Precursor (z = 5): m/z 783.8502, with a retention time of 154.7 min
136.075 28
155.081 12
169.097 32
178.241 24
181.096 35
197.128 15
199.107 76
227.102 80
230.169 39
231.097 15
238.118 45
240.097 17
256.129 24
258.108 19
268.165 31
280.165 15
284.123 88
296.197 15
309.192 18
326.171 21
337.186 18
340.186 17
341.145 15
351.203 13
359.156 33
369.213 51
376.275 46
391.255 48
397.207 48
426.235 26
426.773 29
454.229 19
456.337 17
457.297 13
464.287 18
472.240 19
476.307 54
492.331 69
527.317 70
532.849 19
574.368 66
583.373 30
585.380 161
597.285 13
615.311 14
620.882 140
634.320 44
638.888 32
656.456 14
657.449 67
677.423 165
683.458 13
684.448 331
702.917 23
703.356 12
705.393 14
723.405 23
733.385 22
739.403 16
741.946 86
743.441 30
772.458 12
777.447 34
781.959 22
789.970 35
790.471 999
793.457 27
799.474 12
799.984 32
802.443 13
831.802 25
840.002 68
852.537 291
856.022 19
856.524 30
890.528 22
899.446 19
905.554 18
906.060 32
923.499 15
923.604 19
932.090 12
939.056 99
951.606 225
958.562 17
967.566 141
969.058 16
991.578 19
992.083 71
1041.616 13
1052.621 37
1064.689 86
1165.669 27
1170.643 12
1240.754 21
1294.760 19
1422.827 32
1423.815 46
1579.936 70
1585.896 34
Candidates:
- [+229.1629]-LLEVPAVLTEQYPEGLGPTVPELGAEGLRPLAK[+229.1629]: 99%
Modifications: a TMT 6/10/11-plex tag on the N-terminus and a TMT 6/10/11-plex tag on K33 | Explained intensity: 79% | Cleavages seen: 20 of 32 | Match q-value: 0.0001 | Observed mass: 3914.215 Da | Residues whose order the peaks leave open: L1-L2, P5-A6, T9-Q11, P13-E14, G15-L16, G24-E26, G27-R29, P30-A32
Peak assignments:
790.471	y13++
684.448	b4
852.537	b6
951.606	b7
677.423	y11++
585.380	b3
967.566	y17++
620.882	y10++
939.056	y16++
284.123	int PEG
741.946	y12++
1064.689	b8
227.102	int PE
199.107	int PT
527.317	y13+++
1579.936	y13
492.331	y7++
840.002	y14++
657.449	y4
369.213	int LGPT
397.207	int EVPA
376.275	y1
238.118	int GPT-H2O
230.169	tag ion
1052.621	y19++
181.096	int PT-H2O
777.447	y21+++
1585.896	b12
359.156	int TEQ
1422.827	b11
169.097	int PA
268.165	int VPA
136.075	Imm-Y
1165.669	y21++
831.802	y22+++
256.129	int GPT
890.528	y15++
781.959	y13-NH3++
326.171	int EVP
1240.754	y10
454.229	int PEGLG
258.108	int EQ
472.240	int LTEQ
340.186	int PEL
456.337	b2
240.097	int EQ-H2O
958.562	y17-H2O++
231.097	int TE
341.145	int TEQ-H2O
197.128	int VP
656.456	a4
597.285	int PELGAE
155.081	int GP

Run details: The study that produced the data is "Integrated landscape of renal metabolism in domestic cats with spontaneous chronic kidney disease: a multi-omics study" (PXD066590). The sample was taken from Felis catus. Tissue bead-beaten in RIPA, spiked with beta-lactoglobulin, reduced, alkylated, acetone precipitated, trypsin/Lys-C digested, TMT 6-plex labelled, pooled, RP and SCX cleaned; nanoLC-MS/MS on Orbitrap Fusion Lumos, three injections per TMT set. Sample details: material: kidney medulla. Cleaved with trypsin. Which instrument? Orbitrap Fusion Lumos.